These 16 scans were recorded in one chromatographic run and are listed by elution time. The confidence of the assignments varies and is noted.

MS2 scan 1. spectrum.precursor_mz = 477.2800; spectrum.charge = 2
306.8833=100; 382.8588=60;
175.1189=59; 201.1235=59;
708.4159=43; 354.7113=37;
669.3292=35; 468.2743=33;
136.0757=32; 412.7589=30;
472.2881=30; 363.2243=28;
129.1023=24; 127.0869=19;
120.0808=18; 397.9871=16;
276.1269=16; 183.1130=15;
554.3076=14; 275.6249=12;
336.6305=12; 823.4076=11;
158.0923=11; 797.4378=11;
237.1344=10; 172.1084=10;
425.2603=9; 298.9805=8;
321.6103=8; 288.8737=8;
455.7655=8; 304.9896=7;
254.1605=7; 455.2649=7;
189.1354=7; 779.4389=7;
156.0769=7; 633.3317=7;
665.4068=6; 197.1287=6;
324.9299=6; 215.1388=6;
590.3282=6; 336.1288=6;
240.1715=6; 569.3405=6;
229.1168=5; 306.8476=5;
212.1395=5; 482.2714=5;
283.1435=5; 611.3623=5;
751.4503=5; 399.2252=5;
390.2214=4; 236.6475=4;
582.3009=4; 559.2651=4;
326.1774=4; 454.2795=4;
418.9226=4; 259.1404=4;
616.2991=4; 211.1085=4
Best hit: EVPRPVTR
Confidence in the match: 0.65
Marked peaks:
175.1189,y1
201.1235,a2
708.4159,y6-NH3
354.7113,y6-NH3 2+
468.2743,p-H2O 2+
412.7589,y7 2+
472.2881,y4
363.2243,y6 2+
158.0923,y1-NH3
455.2649,y4-NH3
779.4389,b7
229.1168,b2
482.2714,b4
611.3623,y5-NH3
751.4503,a7
390.2214,b7 2+
236.6475,y4 2+
454.2795,y4-H2O
259.1404,y2-NH3
211.1085,b2-H2O

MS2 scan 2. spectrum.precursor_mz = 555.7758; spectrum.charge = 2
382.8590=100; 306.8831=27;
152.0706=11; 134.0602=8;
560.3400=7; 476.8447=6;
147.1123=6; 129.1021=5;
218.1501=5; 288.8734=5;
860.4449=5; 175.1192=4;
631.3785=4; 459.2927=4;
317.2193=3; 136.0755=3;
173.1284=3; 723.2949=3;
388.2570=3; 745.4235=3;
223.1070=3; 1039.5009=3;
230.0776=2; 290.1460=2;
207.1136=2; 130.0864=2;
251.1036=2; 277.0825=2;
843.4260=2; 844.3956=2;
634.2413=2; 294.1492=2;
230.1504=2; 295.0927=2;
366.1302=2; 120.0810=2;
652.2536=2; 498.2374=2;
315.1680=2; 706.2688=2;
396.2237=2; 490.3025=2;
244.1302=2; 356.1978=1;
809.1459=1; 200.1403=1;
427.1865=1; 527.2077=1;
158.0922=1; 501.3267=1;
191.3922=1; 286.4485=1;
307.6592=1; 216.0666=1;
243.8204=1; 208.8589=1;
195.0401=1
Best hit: no confident match

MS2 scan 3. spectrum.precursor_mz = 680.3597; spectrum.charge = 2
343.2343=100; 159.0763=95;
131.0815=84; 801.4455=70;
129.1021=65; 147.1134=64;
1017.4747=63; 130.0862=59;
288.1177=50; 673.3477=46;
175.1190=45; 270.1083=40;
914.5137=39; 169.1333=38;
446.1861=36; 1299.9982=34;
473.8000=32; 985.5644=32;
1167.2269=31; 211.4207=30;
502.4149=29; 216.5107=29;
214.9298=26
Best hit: not identified

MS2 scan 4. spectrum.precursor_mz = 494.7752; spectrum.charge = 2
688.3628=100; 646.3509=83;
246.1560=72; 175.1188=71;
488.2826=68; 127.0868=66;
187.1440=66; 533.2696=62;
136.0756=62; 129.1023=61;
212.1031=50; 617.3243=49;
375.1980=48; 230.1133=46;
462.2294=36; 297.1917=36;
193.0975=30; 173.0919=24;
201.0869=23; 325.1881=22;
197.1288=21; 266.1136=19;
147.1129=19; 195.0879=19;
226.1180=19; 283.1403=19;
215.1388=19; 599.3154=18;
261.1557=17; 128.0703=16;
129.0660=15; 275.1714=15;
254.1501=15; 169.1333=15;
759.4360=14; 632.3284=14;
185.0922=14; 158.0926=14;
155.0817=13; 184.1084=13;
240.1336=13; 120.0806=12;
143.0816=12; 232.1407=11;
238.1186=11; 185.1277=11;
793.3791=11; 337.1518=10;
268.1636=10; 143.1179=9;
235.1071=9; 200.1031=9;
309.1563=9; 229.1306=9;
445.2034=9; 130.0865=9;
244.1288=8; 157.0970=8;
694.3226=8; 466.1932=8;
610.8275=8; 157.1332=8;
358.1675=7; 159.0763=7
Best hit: GATILASNNK
Confidence in the match: 0.99
Organism: Salpingoeca rosetta
Order not shown by the fragments: G1-A2
Marked peaks:
646.3509,y6
533.2696,y5
129.1023,y1-H2O
212.1031,b3-H2O
375.1980,y3
230.1133,b3
462.2294,y4
325.1881,b4-H2O
147.1129,y1
261.1557,y2
129.0660,b2
759.4360,y7
445.2034,y4-NH3
130.0865,y1-NH3
244.1288,y2-NH3

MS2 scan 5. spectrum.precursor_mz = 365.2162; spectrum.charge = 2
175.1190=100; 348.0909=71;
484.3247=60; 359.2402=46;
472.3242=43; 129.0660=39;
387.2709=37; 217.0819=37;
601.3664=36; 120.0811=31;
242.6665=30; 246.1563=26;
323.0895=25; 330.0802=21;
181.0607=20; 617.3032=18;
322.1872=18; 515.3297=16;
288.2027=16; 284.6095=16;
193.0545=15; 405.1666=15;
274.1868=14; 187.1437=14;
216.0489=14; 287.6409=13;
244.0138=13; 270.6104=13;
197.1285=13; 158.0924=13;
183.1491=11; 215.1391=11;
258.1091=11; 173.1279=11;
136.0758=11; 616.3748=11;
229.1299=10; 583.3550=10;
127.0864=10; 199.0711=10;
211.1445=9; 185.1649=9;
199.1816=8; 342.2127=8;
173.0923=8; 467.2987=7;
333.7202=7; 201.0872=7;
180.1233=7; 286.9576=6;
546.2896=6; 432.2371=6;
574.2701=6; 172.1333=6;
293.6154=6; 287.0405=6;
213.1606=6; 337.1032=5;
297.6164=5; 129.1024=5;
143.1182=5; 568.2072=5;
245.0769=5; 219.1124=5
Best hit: GAEILAR
Confidence in the match: 0.80
Marked peaks:
175.1190,y1
359.2402,y3
472.3242,y4
129.0660,b2
601.3664,y5
246.1563,y2
158.0924,y1-NH3
258.1091,b3
229.1299,y2-NH3
583.3550,y5-H2O
342.2127,y3-NH3

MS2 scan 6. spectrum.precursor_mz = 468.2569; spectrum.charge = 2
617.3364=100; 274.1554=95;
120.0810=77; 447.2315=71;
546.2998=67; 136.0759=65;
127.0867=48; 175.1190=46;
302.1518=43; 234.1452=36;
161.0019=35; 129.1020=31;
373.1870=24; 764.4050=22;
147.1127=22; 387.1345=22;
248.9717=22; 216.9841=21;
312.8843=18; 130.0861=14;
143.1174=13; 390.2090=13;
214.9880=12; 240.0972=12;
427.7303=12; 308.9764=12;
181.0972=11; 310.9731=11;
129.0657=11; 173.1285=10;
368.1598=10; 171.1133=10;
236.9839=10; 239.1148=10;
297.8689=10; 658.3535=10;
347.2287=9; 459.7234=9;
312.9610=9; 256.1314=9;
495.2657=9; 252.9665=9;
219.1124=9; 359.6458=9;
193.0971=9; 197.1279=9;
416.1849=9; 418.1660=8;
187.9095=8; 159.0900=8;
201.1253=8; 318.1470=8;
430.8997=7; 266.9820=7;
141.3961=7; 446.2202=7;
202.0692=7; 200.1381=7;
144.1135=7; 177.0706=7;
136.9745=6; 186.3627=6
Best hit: KNFGVTNR
Confidence in the match: 0.45
Marked peaks:
120.0810,immonium F
447.2315,b4
546.2998,b5
175.1190,y1
373.1870,b3-NH3
390.2090,b3

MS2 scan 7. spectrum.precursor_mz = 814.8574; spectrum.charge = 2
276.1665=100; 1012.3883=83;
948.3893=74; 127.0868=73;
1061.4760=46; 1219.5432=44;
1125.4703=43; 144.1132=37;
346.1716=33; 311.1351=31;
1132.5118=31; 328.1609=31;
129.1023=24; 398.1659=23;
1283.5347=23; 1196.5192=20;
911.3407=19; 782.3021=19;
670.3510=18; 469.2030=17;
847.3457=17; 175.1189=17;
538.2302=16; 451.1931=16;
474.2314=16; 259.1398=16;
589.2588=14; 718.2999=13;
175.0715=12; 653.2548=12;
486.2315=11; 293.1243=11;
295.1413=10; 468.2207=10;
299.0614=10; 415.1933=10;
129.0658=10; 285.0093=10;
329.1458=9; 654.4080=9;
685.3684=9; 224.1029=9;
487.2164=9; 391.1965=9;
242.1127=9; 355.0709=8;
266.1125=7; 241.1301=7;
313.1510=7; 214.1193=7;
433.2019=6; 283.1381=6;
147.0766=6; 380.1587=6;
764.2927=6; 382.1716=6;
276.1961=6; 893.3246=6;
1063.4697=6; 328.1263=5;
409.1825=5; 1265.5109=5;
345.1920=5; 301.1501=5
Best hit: unidentified

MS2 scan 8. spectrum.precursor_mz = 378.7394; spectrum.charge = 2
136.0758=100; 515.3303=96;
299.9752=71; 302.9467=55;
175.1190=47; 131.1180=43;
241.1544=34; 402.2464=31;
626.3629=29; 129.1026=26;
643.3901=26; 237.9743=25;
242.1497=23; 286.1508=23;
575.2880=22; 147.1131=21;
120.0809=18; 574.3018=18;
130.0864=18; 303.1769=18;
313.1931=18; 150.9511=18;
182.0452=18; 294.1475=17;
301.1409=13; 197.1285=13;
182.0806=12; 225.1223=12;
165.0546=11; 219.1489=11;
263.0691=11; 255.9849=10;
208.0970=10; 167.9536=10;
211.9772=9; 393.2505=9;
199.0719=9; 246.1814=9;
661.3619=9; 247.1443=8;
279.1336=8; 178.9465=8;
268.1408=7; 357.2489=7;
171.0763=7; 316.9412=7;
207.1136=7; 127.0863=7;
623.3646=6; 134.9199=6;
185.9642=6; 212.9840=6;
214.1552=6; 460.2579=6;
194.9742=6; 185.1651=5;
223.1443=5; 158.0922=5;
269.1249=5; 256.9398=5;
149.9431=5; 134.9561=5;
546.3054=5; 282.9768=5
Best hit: IAGVLQR
Confidence in the match: 0.50
Marked peaks:
515.3303,y4
175.1190,y1
626.3629,y6-NH3
643.3901,y6
242.1497,b3
286.1508,y2-NH3
303.1769,y2
214.1552,a3
158.0922,y1-NH3

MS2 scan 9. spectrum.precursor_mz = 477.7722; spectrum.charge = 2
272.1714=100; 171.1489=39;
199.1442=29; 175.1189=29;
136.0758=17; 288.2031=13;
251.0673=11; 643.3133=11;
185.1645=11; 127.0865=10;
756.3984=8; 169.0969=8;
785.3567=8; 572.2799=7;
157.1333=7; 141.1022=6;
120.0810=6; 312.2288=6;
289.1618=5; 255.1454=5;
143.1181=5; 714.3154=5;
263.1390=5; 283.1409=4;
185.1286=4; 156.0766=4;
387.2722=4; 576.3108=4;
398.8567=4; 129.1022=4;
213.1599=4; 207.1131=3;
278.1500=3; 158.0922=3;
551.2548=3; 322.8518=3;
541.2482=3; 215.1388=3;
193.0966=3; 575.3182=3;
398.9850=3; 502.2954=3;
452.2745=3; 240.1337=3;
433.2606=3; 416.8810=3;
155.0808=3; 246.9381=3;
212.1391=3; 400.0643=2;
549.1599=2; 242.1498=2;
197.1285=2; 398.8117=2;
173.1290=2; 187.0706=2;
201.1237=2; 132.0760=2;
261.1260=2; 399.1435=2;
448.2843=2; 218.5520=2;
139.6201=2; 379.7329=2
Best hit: VVLAGAGDPR
Confidence in the match: 0.70
Marked peaks:
272.1714,y2
171.1489,a2
199.1442,b2
175.1189,y1
643.3133,y7
185.1645,int(VL-CO)
756.3984,y8
572.2799,y6
157.1333,int(LA-CO)
312.2288,b3
255.1454,y2-NH3
185.1286,int(LA)
213.1599,int(VL)
158.0922,y1-NH3
242.1498,int(LAG)

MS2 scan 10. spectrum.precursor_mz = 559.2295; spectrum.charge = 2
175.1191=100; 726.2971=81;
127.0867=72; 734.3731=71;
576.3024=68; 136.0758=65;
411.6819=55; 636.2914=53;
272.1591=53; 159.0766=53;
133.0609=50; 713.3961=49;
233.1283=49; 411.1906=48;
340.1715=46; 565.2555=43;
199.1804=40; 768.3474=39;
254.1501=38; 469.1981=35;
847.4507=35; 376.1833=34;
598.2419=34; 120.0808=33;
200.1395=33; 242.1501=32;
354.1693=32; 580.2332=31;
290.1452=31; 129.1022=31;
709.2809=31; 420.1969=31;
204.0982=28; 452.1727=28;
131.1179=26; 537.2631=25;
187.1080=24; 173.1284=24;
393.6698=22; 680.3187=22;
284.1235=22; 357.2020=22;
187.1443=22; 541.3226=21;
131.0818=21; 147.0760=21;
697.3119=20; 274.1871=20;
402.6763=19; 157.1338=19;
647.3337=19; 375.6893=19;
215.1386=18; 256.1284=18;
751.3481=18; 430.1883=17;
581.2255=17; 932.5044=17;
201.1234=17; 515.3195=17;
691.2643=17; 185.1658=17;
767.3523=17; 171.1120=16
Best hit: unassigned

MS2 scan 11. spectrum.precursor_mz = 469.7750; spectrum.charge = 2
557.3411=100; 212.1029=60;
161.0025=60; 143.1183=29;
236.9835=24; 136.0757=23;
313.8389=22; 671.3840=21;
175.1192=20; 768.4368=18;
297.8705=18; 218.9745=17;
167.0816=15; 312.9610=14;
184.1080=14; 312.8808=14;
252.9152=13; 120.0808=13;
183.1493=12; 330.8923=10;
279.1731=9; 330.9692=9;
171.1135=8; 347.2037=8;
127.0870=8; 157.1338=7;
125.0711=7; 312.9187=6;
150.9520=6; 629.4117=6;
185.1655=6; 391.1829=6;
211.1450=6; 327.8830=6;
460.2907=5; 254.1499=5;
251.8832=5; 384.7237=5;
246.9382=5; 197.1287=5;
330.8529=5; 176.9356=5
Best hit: GLPNPLTAR
Confidence in the match: 0.95
Organism: Salpingoeca rosetta
Order not shown by the fragments: G1-L2, T7-A8
Marked peaks:
557.3411,y5
143.1183,a2
671.3840,y6
175.1192,y1
768.4368,y7
279.1731,y5 2+
171.1135,b2
347.2037,y3
460.2907,y4
384.7237,y7 2+

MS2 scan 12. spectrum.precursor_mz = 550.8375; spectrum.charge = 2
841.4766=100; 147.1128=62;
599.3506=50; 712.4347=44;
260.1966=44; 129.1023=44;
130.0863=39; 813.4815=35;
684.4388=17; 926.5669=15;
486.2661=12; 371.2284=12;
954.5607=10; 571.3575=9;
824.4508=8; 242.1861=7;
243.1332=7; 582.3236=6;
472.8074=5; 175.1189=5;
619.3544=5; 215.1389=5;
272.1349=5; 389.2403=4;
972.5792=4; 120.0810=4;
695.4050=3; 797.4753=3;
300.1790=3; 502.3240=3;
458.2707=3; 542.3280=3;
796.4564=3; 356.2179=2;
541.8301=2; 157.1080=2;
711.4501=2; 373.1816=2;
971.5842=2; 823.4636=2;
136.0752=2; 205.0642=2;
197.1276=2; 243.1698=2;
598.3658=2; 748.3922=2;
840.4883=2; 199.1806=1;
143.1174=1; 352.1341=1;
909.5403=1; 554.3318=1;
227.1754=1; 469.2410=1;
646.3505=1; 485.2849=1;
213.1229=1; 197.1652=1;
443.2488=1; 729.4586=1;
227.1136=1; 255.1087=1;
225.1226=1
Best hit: KLGSVNLELK
Confidence in the match: 0.55
Other candidates: KLGSVLNELK (confidence 0.15)
Two adjacent residues could be the other way round.
Marked peaks, taking the likeliest candidate:
841.4766,b8
147.1128,y1
599.3506,b6
712.4347,b7
260.1966,y2
129.1023,y1-H2O
130.0863,y1-NH3
813.4815,a8
684.4388,a7
926.5669,a9
371.2284,y3-H2O
954.5607,b9
571.3575,a6
824.4508,b8-NH3
242.1861,b2
243.1332,int(LE)
582.3236,b6-NH3
215.1389,int(LE-CO)
389.2403,y3
972.5792,y9
695.4050,b7-NH3
300.1790,b6 2+
502.3240,y4
542.3280,p-NH3 2+
356.2179,int(LEL)
541.8301,p-H2O 2+
823.4636,b8-H2O
243.1698,y2-NH3
225.1226,int(LE-H2O)

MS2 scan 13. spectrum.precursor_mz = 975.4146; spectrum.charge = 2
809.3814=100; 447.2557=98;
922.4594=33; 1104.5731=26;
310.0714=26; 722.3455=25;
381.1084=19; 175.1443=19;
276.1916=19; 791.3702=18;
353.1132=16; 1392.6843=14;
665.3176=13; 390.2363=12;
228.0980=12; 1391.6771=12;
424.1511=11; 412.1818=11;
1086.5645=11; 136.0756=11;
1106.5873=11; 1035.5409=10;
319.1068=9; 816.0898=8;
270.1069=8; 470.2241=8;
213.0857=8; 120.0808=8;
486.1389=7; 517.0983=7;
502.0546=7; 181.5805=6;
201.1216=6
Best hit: not identified

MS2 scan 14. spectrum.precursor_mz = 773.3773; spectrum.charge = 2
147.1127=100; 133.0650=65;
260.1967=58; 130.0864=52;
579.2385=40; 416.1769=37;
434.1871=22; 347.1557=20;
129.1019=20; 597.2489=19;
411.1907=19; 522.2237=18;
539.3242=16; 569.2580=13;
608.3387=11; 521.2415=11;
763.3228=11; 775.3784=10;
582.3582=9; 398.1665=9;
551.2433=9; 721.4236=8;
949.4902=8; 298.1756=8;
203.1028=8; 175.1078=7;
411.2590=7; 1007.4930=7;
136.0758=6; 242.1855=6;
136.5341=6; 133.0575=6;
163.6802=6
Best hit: not identified

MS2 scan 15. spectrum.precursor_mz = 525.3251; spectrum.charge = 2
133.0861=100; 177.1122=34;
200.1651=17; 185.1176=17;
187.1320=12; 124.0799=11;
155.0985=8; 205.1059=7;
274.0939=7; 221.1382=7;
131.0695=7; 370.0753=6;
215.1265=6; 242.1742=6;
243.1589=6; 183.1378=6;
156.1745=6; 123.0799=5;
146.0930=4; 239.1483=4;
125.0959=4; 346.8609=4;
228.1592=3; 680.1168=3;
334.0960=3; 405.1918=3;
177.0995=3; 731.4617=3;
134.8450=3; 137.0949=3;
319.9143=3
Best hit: unassigned

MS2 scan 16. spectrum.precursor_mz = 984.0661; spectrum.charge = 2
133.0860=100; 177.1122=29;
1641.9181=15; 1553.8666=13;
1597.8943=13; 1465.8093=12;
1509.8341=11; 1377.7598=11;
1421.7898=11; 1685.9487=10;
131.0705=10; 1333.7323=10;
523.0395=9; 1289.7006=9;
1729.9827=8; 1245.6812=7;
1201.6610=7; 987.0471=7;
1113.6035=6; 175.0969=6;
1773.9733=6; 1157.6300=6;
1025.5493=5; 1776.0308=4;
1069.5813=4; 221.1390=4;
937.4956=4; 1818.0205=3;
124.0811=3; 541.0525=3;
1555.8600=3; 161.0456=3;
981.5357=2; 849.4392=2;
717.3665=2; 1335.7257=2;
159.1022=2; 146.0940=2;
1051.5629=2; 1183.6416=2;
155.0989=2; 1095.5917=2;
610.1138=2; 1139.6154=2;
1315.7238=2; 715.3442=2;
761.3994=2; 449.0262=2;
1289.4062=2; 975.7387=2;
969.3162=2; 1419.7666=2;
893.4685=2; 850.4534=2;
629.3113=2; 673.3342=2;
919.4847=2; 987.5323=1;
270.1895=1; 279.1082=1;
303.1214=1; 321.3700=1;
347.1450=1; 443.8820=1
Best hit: none found

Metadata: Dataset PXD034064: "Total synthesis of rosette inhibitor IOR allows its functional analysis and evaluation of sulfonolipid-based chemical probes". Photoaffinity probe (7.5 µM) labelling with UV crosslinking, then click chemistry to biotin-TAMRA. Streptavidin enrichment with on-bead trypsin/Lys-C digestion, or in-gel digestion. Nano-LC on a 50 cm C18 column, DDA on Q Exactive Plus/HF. Digestion enzyme: trypsin.